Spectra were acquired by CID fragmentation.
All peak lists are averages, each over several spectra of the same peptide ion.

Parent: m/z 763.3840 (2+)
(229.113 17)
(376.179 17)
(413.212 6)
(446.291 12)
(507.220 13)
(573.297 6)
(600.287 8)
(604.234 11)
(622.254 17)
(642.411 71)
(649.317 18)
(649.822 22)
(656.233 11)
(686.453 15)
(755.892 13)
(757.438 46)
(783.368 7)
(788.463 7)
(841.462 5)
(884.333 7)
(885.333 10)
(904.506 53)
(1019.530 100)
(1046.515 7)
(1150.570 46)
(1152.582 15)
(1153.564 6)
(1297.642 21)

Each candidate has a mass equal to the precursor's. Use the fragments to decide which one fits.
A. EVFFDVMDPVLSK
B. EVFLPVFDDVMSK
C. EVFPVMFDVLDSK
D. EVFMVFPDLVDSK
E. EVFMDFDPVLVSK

E: EVFMDFDPVLVSK.

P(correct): 99%
Interpreted peaks:
| m/z | ion |
|---|---|
| 446.291 | y4 |
| 642.411 | y6 |
| 757.438 | y7 |
| 904.506 | y8 |
| 1019.530 | y9 |
| 1150.570 | y10 |
| 1297.642 | y11 |
| 649.317 | y11++ |
| 229.113 | b2 |
| 376.179 | b3 |
| 507.220 | b4 |
| 622.254 | b5 |
| 884.333 | b7 |
| 604.234 | b5-H2O |
| 649.822 | y11++ M+1 |